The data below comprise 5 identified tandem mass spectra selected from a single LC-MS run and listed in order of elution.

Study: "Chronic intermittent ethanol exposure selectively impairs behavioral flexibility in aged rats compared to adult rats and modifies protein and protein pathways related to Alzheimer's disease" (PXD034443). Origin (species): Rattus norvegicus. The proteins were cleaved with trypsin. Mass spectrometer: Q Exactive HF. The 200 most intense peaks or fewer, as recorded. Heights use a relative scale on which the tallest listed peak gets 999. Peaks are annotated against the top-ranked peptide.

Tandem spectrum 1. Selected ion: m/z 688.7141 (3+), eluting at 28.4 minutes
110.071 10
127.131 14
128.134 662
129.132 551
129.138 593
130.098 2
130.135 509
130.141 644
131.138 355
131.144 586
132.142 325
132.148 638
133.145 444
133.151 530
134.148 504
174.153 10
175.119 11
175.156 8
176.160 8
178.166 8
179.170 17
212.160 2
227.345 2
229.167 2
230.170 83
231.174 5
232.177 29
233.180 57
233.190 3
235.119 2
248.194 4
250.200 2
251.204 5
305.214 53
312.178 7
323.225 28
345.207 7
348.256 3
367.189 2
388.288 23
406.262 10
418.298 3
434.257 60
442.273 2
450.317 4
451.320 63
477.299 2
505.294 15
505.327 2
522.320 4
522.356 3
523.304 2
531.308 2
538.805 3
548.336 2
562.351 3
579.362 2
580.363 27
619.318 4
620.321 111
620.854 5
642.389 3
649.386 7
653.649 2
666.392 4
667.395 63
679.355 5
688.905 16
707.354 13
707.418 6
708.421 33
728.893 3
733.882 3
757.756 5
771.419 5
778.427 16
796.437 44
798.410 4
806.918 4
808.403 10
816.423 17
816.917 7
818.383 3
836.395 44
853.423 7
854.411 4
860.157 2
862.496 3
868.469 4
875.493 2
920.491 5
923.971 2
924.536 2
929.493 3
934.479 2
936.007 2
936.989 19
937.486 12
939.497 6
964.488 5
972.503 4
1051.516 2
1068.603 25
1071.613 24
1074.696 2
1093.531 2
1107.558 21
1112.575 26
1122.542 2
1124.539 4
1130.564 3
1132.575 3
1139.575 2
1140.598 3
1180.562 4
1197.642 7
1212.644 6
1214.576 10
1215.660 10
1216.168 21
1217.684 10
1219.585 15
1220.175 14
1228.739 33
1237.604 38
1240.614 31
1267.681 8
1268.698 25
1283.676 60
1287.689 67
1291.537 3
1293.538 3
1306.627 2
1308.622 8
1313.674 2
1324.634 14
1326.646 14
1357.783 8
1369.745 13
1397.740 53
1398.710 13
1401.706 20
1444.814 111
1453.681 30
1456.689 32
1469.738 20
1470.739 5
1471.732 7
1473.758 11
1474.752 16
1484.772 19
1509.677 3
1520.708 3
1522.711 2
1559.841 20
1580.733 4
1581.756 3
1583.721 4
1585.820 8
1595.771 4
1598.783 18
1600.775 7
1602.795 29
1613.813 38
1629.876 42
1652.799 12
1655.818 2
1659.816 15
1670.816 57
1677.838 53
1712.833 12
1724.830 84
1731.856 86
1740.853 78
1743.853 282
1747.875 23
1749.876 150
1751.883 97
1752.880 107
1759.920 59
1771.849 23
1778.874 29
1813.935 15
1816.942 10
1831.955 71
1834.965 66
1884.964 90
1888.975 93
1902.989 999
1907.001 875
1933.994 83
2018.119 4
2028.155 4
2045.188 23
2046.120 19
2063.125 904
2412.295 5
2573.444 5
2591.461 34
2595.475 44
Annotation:
| m/z | ion |
|---|---|
| 451.32 | y1 +K[TMTpro] |
| 580.36 | y2 +E |
| 667.40 | y3 +S |
| 796.44 | y4 +E |
| 1228.74 | y5 +K[TMTpro] |
| 1357.78 | y6 +E |
| 1444.81 | y7 +S |
| 1559.84 | y8 +D |
| 434.26 | b1 +[TMTpro]-E |
| 505.29 | b2 +A |
| 620.32 | b3 +D |
| 707.35 | b4 +S |
| 836.40 | b5 +E |
| 1268.70 | b6 +K[TMTpro] |
| 1397.74 | b7 +E |
| 1484.77 | b8 +S |
| 1613.81 | b9 +E |
| 562.35 | y2-H2O |
| 649.39 | y3-H2O |
| 778.43 | y4-H2O |
| 771.42 | y8-H2O²⁺ |
| 818.38 | b5-H2O |
| 733.88 | b8-H2O²⁺ |
| 798.41 | b9-H2O²⁺ |
| 406.26 | a1 |
| 477.30 | a2 |
| 679.36 | a4 |
| 808.40 | a5 |
| 1369.75 | a7 |
| 1585.82 | a9 |
| 305.21 | whole tag |
| 127.13 | reporter |
| 128.13 | reporter |
| 129.13 | reporter |
| 129.14 | reporter |
| 130.14 | reporter |
| 130.14 | reporter |
| 131.14 | reporter |
| 131.14 | reporter |
| 132.14 | reporter |
| 132.15 | reporter |
| 133.15 | reporter |
| 133.15 | reporter |
| 134.15 | reporter |
Likeliest peptide: [TMTpro]-EADSEK[TMTpro]ESEK[TMTpro]
How sure: probable
Other contenders: none in contention
Mods: a TMTpro tag on the N-terminus, a TMTpro tag on K6 and a TMTpro tag on K10
Intensity explained: 55%
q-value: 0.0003
Protein's organism: Rattus norvegicus
Precursor neutral mass: 2063.120 Da
Stretches of unproven order: none

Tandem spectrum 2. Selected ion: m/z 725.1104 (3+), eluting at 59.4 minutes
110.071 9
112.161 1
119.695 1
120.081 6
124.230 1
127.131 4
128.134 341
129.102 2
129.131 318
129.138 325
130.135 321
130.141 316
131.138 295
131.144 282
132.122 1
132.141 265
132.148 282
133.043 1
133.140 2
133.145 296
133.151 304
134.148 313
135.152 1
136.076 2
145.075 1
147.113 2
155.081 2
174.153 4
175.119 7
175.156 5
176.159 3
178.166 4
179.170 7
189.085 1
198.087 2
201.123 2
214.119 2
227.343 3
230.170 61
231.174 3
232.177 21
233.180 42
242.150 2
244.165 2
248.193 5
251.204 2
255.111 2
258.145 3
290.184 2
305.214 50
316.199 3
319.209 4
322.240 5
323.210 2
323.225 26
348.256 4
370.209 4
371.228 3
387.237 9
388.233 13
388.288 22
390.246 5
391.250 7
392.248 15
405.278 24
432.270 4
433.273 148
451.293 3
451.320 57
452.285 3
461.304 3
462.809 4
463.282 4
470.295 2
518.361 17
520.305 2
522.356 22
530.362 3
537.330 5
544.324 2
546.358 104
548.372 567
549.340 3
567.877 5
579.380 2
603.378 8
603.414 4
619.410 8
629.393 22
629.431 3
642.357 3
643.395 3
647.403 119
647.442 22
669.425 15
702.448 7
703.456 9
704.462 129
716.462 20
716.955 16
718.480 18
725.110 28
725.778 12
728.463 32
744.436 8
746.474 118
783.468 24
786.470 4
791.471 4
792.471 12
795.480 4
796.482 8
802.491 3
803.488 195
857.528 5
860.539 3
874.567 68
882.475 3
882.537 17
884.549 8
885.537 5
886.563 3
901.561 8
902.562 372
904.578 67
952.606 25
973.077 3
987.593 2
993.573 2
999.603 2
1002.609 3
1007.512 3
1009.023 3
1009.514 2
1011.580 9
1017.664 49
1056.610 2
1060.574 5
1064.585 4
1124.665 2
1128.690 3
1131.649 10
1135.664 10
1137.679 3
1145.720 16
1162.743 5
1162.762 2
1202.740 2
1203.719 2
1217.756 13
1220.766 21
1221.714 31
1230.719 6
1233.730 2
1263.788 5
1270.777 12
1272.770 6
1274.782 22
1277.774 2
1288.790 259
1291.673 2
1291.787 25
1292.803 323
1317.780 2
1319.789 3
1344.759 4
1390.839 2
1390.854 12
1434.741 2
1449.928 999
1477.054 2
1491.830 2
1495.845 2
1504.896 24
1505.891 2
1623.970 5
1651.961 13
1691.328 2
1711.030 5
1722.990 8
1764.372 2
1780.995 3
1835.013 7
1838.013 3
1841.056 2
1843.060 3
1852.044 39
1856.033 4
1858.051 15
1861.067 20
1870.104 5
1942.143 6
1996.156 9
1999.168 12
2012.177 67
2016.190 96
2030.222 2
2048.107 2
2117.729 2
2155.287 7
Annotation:
| m/z | ion |
|---|---|
| 451.32 | y1 +K[TMTpro] |
| 522.36 | y2 +A |
| 669.43 | y3 +F |
| 783.47 | y4 +N |
| 882.54 | y5 +V |
| 1011.58 | y6 +E |
| 1124.67 | y7 +L |
| 1221.71 | y8 +P |
| 1711.03 | y10 +GK[TMTpro] |
| 463.28 | b2 +[TMTpro]-GT |
| 520.31 | b3 +G |
| 952.61 | b4 +K[TMTpro] |
| 1162.74 | b6 +PL |
| 1291.79 | b7 +E |
| 1390.85 | b8 +V |
| 1504.90 | b9 +N |
| 1651.96 | b10 +F |
| 1722.99 | b11 +A |
| 993.57 | y6-H2O |
| 1145.72 | b6-NH3 |
| 744.44 | b9-NH3²⁺ |
| 1263.79 | a7 |
| 1623.97 | a10 |
| 725.11 | precursor³⁺ |
| 120.08 | imm(F) |
| 305.21 | whole tag |
| 127.13 | reporter |
| 128.13 | reporter |
| 129.13 | reporter |
| 129.14 | reporter |
| 130.14 | reporter |
| 130.14 | reporter |
| 131.14 | reporter |
| 131.14 | reporter |
| 132.14 | reporter |
| 132.15 | reporter |
| 133.14 | reporter |
| 133.15 | reporter |
| 133.15 | reporter |
| 134.15 | reporter |
| 135.15 | reporter |
| 1505.89 | b9 isotope |
Likeliest peptide: [TMTpro]-GTGK[TMTpro]PLEVNFAK[TMTpro]
How sure: probable
Other contenders: none in contention
Mods: a TMTpro tag on the N-terminus, a TMTpro tag on K4 and a TMTpro tag on K12
Intensity explained: 47%
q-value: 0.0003
Precursor neutral mass: 2172.309 Da
Stretches of unproven order: G1-T2

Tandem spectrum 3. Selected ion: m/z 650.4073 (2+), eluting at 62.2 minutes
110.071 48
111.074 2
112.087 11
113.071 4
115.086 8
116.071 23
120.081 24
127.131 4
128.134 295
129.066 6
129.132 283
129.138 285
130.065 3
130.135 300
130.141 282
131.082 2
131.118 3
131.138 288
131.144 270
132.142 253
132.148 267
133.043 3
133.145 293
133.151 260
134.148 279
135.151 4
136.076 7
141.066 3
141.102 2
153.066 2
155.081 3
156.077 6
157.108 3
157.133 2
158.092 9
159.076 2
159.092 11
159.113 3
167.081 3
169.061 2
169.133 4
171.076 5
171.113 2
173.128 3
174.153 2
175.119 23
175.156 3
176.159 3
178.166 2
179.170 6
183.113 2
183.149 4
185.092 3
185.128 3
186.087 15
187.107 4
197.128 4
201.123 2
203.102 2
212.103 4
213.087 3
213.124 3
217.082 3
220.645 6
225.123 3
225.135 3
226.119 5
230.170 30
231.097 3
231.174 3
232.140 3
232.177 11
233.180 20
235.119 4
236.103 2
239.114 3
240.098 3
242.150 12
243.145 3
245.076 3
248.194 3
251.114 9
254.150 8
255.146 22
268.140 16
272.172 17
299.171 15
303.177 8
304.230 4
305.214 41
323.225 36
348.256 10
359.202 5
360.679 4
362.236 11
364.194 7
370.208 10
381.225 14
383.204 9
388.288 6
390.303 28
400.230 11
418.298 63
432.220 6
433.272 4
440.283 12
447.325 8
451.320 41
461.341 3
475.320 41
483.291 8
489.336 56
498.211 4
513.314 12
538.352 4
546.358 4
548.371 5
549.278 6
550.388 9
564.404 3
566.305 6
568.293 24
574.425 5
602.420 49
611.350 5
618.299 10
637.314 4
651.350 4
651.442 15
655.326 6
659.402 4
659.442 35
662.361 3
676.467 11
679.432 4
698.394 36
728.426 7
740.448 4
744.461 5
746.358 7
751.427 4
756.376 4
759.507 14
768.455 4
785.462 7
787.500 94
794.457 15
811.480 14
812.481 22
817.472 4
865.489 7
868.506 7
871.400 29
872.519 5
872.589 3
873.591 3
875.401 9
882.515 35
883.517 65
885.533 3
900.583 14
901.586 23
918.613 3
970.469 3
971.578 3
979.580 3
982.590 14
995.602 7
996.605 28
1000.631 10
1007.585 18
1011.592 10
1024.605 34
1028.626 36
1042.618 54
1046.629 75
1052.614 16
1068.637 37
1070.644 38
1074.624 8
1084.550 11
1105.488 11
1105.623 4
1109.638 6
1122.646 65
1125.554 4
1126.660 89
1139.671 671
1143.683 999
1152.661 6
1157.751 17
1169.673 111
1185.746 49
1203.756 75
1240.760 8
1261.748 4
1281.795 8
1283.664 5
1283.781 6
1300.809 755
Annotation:
| m/z | ion |
|---|---|
| 116.07 | y1 +P |
| 272.17 | y2 +R |
| 400.23 | y3 +Q |
| 513.31 | y4 +L |
| 698.39 | y6 +GQ |
| 811.48 | y7 +L |
| 882.52 | y8 +A |
| 418.30 | b1 +[TMTpro]-L |
| 489.34 | b2 +A |
| 602.42 | b3 +L |
| 659.44 | b4 +G |
| 787.50 | b5 +Q |
| 900.58 | b6 +L |
| 255.15 | y2-NH3 |
| 383.20 | y3-NH3 |
| 794.46 | y7-NH3 |
| 865.49 | y8-NH3 |
| 390.30 | a1 |
| 461.34 | a2 |
| 574.43 | a3 |
| 759.51 | a5 |
| 872.59 | a6 |
| 112.09 | imm(R-NH3) |
| 305.21 | whole tag |
| 127.13 | reporter |
| 128.13 | reporter |
| 129.13 | reporter |
| 129.14 | reporter |
| 130.14 | reporter |
| 130.14 | reporter |
| 131.14 | reporter |
| 131.14 | reporter |
| 132.14 | reporter |
| 132.15 | reporter |
| 133.15 | reporter |
| 133.15 | reporter |
| 134.15 | reporter |
| 135.15 | reporter |
| 873.59 | a6 isotope |
Likeliest peptide: [TMTpro]-LALGQLQRP
How sure: probable
Other contenders: none in contention
Mods: a TMTpro tag on the N-terminus
Intensity explained: 48%
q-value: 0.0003
Protein's organism: Rattus norvegicus
Precursor neutral mass: 1298.800 Da
Stretches of unproven order: none

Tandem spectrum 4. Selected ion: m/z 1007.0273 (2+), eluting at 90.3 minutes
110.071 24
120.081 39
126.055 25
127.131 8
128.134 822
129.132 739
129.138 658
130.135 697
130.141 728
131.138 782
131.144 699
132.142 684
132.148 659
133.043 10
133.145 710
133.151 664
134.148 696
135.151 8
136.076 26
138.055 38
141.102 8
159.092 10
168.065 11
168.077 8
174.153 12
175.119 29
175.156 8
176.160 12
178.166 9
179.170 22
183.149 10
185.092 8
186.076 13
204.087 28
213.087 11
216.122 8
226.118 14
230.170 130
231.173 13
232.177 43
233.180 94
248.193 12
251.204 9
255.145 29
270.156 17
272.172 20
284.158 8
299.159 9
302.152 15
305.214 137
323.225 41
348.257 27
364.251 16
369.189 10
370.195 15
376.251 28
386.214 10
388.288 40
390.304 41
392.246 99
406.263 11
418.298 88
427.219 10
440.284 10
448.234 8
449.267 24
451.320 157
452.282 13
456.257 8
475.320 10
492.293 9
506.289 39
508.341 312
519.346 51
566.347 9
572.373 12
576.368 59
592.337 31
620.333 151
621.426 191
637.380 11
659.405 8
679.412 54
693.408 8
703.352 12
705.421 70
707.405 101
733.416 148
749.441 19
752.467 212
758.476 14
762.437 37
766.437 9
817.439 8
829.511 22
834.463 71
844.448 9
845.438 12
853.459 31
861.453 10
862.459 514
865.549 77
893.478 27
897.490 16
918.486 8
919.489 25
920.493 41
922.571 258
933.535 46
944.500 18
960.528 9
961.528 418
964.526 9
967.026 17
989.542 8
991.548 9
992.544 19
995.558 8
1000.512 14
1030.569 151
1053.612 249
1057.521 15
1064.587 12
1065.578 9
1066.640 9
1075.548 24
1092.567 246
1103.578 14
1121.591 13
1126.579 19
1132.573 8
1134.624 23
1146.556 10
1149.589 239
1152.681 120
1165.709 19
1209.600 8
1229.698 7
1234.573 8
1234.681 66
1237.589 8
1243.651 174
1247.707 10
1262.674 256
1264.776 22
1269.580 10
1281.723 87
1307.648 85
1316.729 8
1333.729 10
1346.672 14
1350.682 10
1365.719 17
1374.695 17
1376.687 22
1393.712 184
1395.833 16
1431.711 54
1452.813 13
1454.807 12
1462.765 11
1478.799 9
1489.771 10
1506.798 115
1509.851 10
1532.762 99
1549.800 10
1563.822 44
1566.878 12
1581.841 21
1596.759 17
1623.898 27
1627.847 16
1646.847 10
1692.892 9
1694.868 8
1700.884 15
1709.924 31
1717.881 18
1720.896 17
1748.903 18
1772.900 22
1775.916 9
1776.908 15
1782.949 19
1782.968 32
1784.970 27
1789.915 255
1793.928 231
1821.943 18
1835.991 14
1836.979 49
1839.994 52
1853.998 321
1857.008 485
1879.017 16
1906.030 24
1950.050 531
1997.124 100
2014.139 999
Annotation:
| m/z | ion |
|---|---|
| 175.12 | y1 +R |
| 272.17 | y2 +P |
| 386.21 | y3 +N |
| 1209.60 | y10 |
| 418.30 | b1 +[TMTpro]-L |
| 519.35 | b2 +T |
| 576.37 | b3 +G |
| 707.41 | b4 +M |
| 919.49 | b6 +PD |
| 1333.73 | b10 |
| 1627.85 | b12 +FM[Oxidation] |
| 255.15 | y2-NH3 |
| 369.19 | y3-NH3 |
| 703.35 | y6-CH4SO |
| 1030.57 | y9-CH4SO |
| 390.30 | a1 |
| 679.41 | a4 |
| 120.08 | imm(F) |
| 305.21 | whole tag |
| 127.13 | reporter |
| 128.13 | reporter |
| 129.13 | reporter |
| 129.14 | reporter |
| 130.14 | reporter |
| 130.14 | reporter |
| 131.14 | reporter |
| 131.14 | reporter |
| 132.14 | reporter |
| 132.15 | reporter |
| 133.15 | reporter |
| 133.15 | reporter |
| 134.15 | reporter |
| 135.15 | reporter |
Likeliest peptide: [TMTpro]-LTGMPDLTLSFM[Oxidation]NPR
How sure: probable
Other contenders: none in contention
Mods: a TMTpro tag on the N-terminus and oxidation on M12
Intensity explained: 49%
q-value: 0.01
Protein's organism: Rattus norvegicus
Precursor neutral mass: 2012.040 Da
Stretches of unproven order: L7-S10, F11-M12

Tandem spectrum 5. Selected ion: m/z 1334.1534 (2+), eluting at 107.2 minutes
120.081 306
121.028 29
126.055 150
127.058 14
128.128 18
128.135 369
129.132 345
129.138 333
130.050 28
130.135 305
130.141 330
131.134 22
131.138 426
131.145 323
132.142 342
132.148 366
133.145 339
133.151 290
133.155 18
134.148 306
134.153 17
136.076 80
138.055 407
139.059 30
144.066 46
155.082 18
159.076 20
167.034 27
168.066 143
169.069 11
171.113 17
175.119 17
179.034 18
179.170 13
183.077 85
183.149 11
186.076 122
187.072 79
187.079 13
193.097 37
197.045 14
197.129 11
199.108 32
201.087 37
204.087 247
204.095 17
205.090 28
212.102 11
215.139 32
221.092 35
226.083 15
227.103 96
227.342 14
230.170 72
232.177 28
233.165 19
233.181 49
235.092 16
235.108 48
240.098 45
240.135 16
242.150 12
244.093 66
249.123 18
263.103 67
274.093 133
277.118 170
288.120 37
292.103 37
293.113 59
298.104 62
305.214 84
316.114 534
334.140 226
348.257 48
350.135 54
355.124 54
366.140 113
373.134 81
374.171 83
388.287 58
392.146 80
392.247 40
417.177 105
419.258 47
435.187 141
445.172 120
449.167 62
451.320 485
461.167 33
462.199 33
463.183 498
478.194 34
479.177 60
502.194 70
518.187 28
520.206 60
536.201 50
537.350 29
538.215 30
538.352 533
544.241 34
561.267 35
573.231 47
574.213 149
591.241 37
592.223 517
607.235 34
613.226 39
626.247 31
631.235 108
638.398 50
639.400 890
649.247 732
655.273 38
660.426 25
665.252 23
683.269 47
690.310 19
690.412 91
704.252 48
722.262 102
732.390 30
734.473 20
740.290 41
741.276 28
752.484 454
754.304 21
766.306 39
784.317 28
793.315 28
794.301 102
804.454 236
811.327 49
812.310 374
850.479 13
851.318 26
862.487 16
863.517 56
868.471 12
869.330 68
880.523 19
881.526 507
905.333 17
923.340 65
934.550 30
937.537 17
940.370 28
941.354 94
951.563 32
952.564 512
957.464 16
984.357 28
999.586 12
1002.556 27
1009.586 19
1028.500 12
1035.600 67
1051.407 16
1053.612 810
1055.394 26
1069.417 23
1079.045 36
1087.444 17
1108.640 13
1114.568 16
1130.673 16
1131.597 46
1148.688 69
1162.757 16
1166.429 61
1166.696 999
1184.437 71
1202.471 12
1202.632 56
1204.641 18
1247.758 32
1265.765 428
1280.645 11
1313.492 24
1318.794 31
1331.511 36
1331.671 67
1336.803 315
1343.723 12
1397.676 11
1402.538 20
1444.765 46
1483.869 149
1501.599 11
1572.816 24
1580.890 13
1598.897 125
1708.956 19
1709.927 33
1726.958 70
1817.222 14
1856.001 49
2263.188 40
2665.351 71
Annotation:
| m/z | ion |
|---|---|
| 451.32 | y1 +K[TMTpro] |
| 538.35 | y2 +S |
| 639.40 | y3 +T |
| 752.48 | y4 +I |
| 881.53 | y5 +E |
| 952.56 | y6 +A |
| 1053.61 | y7 +T |
| 1166.70 | y8 +L |
| 1265.77 | y9 +V |
| 1336.80 | y10 +A |
| 1483.87 | y11 +F |
| 1598.90 | y12 +D |
| 1726.96 | y13 +Q |
| 1856.00 | y14 +E |
| 201.09 | b2 +[Acetyl]-SA |
| 316.11 | b3 +D |
| 463.18 | b4 +F |
| 592.22 | b5 +E |
| 649.25 | b6 +G |
| 812.31 | b7 +Y |
| 941.35 | b8 +E |
| 1069.42 | b9 +Q |
| 1184.44 | b10 +D |
| 1331.51 | b11 +F |
| 1402.54 | b12 +A |
| 734.47 | y4-H2O |
| 863.52 | y5-H2O |
| 934.55 | y6-H2O |
| 1035.60 | y7-H2O |
| 1148.69 | y8-H2O |
| 1247.76 | y9-H2O |
| 1318.79 | y10-H2O |
| 1580.89 | y12-H2O |
| 1708.96 | y13-H2O |
| 1709.93 | y13-NH3 |
| 183.08 | b2-H2O |
| 298.10 | b3-H2O |
| 445.17 | b4-H2O |
| 574.21 | b5-H2O |
| 631.24 | b6-H2O |
| 794.30 | b7-H2O |
| 923.34 | b8-H2O |
| 1051.41 | b9-H2O |
| 1166.43 | b10-H2O |
| 1313.49 | b11-H2O |
| 288.12 | a3 |
| 435.19 | a4 |
| 784.32 | a7 |
| 159.08 | AD-CO internal |
| 171.11 | AV internal |
| 187.07 | AD internal |
| 193.10 | GY-CO internal |
| 197.13 | LT-H2O internal |
| 215.14 | LT internal |
| 221.09 | GY internal |
| 235.11 | DF-CO internal |
| 244.09 | QD internal |
| 249.12 | FE-CO internal |
| 263.10 | DF internal |
| 277.12 | FE internal |
| 293.11 | YE internal |
| 334.14 | ADF internal |
| 350.14 | EGY internal |
| 355.12 | EQD-H2O internal |
| 373.13 | EQD internal |
| 392.15 | DFE internal |
| 449.17 | DFEG internal |
| 462.20 | QDFA internal |
| 478.19 | GYEQ internal |
| 479.18 | EGYE internal |
| 520.21 | EQDF internal |
| 536.20 | YEQD internal |
| 120.08 | imm(F) |
| 136.08 | imm(Y) |
| 305.21 | whole tag |
| 128.13 | reporter |
| 128.14 | reporter |
| 129.13 | reporter |
| 129.14 | reporter |
| 130.14 | reporter |
| 130.14 | reporter |
| 131.13 | reporter |
| 131.14 | reporter |
| 131.15 | reporter |
| 132.14 | reporter |
| 132.15 | reporter |
| 133.15 | reporter |
| 133.15 | reporter |
| 133.16 | reporter |
| 134.15 | reporter |
| 134.15 | reporter |
Likeliest peptide: [Acetyl]-SADFEGYEQDFAVLTAEITSK[TMTpro]
How sure: confident
Other contenders: none in contention
Mods: acetylation on the N-terminus and a TMTpro tag on K21
Intensity explained: 78%
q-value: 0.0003
Precursor neutral mass: 2666.292 Da
Stretches of unproven order: S1-A2